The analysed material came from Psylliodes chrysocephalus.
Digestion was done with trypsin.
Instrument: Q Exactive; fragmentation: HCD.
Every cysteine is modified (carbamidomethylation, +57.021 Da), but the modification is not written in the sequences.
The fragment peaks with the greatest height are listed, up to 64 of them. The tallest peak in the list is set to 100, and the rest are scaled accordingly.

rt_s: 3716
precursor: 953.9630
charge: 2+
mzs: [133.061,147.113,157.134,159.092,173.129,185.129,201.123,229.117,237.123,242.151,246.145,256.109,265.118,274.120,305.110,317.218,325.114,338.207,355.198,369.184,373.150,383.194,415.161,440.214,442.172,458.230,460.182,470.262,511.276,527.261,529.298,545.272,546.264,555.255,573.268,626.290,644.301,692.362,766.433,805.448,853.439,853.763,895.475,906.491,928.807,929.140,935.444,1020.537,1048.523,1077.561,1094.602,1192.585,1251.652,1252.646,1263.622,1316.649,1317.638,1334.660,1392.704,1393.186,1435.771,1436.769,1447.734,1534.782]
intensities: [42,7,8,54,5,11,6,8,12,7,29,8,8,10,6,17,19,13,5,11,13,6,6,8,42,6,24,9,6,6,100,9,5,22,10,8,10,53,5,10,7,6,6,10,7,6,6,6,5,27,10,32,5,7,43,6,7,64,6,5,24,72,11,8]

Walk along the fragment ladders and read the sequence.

With m/z 953.9630 and charge 2+, the precursor has a neutral mass of 1905.911 Da.

y ladder as read from the C-terminus, with water plus a proton (19.018) as the base:
y1 147.113: +128.095 = K
y3 317.218: +170.105 = a gap, perhaps A + V, or G + L/I
y5 529.298: +212.080 = a gap, perhaps D + P
y6 692.362: +163.064 = Y
y7 805.448: +113.086 = L/I
y8 906.491: +101.043 = T
y9 1020.537: +114.046 = N
y10 1077.561: +57.024 = G
y11 1192.585: +115.024 = D
y12 1263.622: +71.037 = A
y13 1334.660: +71.038 = A
y14 1447.734: +113.074 = L/I
y15 1534.782: +87.048 = S
Remaining mass between the last y ion and MH+: 372.14 = an open gap

b-ion ladder, read starting at the N-terminus, from a single proton (1.007):
b? 373.150: +372.143 = possibly W + W
b? 460.182: +87.032 = S
b? 573.268: +113.086 = L/I
b? 644.301: +71.033 = A

Combined: {372.143}SLAADGNTLY{212.080}{170.105}K. These steps give only the mass of each gap. Each L may be isoleucine.

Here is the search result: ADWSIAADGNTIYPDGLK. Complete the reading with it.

372.143 = ADW (calculated 372.143)
212.080 = PD (calculated 212.080)
170.105 = GL (calculated 170.106)
Peptide mass: 1905.911 Da (calculated).

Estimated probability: 99%
Fragment assignments: 147.113 [y1+]; 157.134 [int(IA-CO)]; 159.092 [W immonium]; 173.129 [int(SI-CO)]; 185.129 [int(IA)]; 201.123 [int(SI)]; 256.109 [int(WS-H2O)]; 274.120 [int(WS)]; 317.218 [y3+]; 373.150 [b3+]; 383.194 [int(PDGL)]; 442.172 [b4-H2O+]; 460.182 [b4+]; 529.298 [y5+]; 545.272 [a5+]; 555.255 [b5-H2O+]; 573.268 [b5+]; 626.290 [b6-H2O+]; 644.301 [b6+]; 692.362 [y6+]; 805.448 [y7+]; 906.491 [y8+]; 1020.537 [y9+]; 1077.561 [y10+]; 1192.585 [y11+]; 1263.622 [y12+]; 1316.649 [y13-H2O+]; 1317.638 [y13-NH3+]; 1334.660 [y13+]; 1447.734 [y14+]; 1534.782 [y15+]